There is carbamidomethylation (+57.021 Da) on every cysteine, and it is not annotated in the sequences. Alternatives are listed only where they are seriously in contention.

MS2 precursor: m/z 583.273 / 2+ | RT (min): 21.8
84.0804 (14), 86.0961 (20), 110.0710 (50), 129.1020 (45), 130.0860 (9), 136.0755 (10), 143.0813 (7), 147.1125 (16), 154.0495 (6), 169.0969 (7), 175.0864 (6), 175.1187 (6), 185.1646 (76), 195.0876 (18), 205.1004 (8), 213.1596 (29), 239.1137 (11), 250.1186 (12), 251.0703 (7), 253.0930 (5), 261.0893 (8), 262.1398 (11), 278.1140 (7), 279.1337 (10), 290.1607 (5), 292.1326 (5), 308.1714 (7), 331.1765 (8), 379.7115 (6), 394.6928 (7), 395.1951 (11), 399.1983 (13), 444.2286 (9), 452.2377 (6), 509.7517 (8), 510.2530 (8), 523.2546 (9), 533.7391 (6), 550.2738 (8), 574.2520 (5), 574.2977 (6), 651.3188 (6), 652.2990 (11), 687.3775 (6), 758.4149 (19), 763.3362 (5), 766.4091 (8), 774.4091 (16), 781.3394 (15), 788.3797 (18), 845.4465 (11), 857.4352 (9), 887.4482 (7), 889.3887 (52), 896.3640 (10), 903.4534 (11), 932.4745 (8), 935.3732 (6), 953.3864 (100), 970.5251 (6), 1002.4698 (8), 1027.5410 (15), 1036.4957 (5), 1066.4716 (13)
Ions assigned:
y1 +K: 147.1125
y3 +M[Oxidation]T: 395.1951
y4 +Q: 523.2546
y5 +E: 652.2990
y6 +E: 781.3394
y7 +D: 896.3640
y8 +G: 953.3864
y9 +L: 1066.4716
y9++: 533.7391
b2 +VL: 213.1596
y1-H2O: 129.1020
y1-NH3: 130.0860
y8-CH4SO: 889.3887
y8-H2O: 935.3732
y9-CH4SO: 1002.4698
a2: 185.1646
imm(K-NH3): 84.0804
imm(L/I): 86.0961
Candidate: VLGDEEQM[Oxidation]TK
Estimated probability: 0.99
Modified residues: oxidation on M8 | Elemental formula: C47H80N12O20S | Theoretical neutral mass: 1164.5333 Da | Explained intensity: 51% | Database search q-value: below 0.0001 | Protein: PhoH-like protein (PIOMA14_I_0266, A0A0S3UH94) | Protein positions: 45-54 | Residues whose order the peaks leave open: M8-T9

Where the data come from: Taxonomy: Prevotella intermedia ATCC 25611 = DSM 20706. Experimental condition: strain: ATCC 25611. The digest was prepared with trypsin. Analysis was carried out on Orbitrap Fusion Lumos.